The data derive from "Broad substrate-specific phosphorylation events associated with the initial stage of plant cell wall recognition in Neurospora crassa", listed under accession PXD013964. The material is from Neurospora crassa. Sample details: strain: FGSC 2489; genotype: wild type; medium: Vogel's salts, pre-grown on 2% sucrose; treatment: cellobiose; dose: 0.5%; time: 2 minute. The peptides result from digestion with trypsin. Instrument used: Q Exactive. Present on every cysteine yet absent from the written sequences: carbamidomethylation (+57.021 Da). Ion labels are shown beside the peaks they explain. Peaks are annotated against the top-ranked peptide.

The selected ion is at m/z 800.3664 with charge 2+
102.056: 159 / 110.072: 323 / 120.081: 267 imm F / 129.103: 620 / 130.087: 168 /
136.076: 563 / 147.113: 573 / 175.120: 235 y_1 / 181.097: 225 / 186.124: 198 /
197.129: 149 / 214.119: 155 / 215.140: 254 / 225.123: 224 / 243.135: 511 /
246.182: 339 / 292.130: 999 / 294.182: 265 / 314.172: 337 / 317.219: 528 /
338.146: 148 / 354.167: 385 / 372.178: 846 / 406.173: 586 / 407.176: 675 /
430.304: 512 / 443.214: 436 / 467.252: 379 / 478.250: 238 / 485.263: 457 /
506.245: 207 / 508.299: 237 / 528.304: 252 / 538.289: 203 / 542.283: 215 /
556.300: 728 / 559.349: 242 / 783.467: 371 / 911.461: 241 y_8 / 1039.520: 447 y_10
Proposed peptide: SNNNMGASTFSNISR
Probability correct: 60%
Also possible: none of these (40%)
Neutral mass: 1598.718 Da